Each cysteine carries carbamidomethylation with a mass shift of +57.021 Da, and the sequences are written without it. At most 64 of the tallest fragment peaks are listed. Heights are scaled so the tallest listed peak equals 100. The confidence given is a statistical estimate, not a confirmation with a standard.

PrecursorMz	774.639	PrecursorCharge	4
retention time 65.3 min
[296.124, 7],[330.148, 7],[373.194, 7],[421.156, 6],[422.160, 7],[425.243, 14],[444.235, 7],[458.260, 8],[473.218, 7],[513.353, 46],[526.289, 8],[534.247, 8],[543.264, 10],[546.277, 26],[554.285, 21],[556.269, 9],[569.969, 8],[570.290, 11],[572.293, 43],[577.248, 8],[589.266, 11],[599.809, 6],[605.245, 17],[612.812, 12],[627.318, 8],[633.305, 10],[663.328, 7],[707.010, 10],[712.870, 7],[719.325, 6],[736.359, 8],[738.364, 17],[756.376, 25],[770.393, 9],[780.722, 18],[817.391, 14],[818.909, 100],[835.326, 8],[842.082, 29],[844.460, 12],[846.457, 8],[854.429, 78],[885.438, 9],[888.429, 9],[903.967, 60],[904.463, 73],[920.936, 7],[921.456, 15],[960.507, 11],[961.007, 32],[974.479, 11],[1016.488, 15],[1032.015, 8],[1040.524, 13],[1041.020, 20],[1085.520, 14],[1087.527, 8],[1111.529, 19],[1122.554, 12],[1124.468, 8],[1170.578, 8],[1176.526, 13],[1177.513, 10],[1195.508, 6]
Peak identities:
373.194: int. CIV
421.156: int. PYC
425.243: b4-H2O
513.353: y4
526.289: int. PDTVI
546.277: y14^3
554.285: b5-H2O
556.269: y9^2
572.293: b5
612.812: y10^2
633.305: int. PYCIV
712.870: y12^2
738.364: b7-H2O
756.376: b7
770.393: y13^2
780.722: y20^3
818.909: y14^2
842.082: y22^3
854.429: y15^2
903.967: y16^2
904.463: y16^2+i
960.507: y17^2
974.479: y8
1016.488: b9
1032.015: y18-NH3^2
1040.524: y18^2
1041.020: y18^2+i
1111.529: y9
1170.578: y20^2
1176.526: b10
Ranking: {"VIETEPSPYCIVAPDTVIHCEGDPIKR": 0.99}
Molecular formula: C135H215N35O44S2
Monoisotopic mass: 3094.5104 Da
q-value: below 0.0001
Measured neutral mass: 3094.527 Da
Residues whose order the peaks leave open: V1-E5, P6-S7, P8-Y9, T16-V17, C20-D23, P24-R27

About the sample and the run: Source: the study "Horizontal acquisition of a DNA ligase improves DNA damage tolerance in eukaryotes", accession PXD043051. The sample under study is from Adineta vaga. Sample details: material: whole animal soluble protein extract. Digestion: trypsin. Spectra were acquired on timsTOF Pro.